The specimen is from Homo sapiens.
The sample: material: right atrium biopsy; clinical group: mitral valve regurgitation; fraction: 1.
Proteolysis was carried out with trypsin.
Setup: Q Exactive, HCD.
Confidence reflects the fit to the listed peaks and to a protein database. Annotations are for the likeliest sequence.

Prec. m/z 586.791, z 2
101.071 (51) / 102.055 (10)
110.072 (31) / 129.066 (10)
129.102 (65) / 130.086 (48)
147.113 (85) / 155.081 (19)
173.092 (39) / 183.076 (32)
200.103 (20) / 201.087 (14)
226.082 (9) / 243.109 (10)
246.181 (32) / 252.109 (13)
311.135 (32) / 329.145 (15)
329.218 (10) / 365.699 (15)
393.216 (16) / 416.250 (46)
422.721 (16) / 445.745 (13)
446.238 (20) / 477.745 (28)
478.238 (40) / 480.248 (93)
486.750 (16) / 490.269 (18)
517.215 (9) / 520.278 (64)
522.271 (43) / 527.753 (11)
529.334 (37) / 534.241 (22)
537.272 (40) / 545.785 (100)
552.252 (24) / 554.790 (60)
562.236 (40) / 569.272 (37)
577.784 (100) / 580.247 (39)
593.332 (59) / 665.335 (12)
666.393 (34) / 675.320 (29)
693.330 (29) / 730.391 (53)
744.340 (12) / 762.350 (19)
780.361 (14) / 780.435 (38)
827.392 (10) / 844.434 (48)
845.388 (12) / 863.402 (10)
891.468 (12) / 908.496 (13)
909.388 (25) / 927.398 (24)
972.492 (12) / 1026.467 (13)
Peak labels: 101.071 imm(Q), 102.055 a1, 110.072 imm(H), 129.102 y1-H2O, 130.086 y1-NH3, 147.113 y1, 173.092 a2, 183.076 b2-H2O, 200.103 int(AQ), 201.087 b2, 243.109 int(QN), 246.181 y2, 252.109 int(NH), 311.135 b3-H2O, 329.145 b3, 329.218 y3-CH4SO, 365.699 y6²⁺, 393.216 y3, 416.250 y4-CH4SO, 422.721 y7²⁺, 477.745 y8-H2O²⁺, 478.238 y8-NH3²⁺, 480.248 y4, 486.750 y8²⁺, 490.269 y9-CH4SO²⁺, 522.271 y9²⁺, 529.334 y5-CH4SO, 552.252 a5, 554.790 precursor-CH4SO²⁺, 562.236 b5-H2O, 577.784 precursor-H2O²⁺, 580.247 b5, 593.332 y5, 665.335 a6, 666.393 y6-CH4SO, 675.320 b6-H2O, 693.330 b6, 730.391 y6, 762.350 b7-H2O, 780.361 b7, 780.435 y7-CH4SO, 844.434 y7, 863.402 b8-CH4SO, 908.496 y8-CH4SO, 909.388 b8-H2O, 927.398 b8, 972.492 y8, 1026.467 b9
Assignment: EAQNHISM(+15.99)VK
Certainty: 99%
Formula: C48H81N15O17S
Calculated monoisotopic mass: 1171.5656 Da
Matched intensity: 80%
Bonds covered: 9 of 9
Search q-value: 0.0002
Protein's organism: Homo sapiens
Neutral mass: 1171.567 Da
Residues whose order the peaks leave open: none